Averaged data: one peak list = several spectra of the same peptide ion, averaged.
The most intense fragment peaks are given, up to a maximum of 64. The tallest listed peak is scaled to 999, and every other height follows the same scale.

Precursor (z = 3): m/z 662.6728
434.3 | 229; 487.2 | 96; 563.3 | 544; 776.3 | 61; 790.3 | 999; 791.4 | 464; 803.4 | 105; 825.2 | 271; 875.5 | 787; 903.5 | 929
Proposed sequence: Q(pyro)IITHAVEHALNIEDGSR (very likely, 90%)
Modifications: cyclisation to pyroglutamate on Q1
Calculated mass: 1984.9967 Da
Protein: Phage T7 exclusion protein (pifA, P96329)
Protein's organism: Escherichia coli
Assigned peaks:
434.3 | 229 <y_4>; 487.2 | 96 <unassigned>; 563.3 | 544 <y_5>; 776.3 | 61 <unassigned>; 790.3 | 999 <y_7>; 791.4 | 464 <y_7 13C>; 803.4 | 105 <unassigned>; 825.2 | 271 <y_15^2>; 875.5 | 787 <b_8>; 903.5 | 929 <y_8>

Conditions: Taxon: Escherichia coli. MS2 fragmentation method: HCD. Low-resolution MS/MS; allow 0.5 m/z on fragment masses.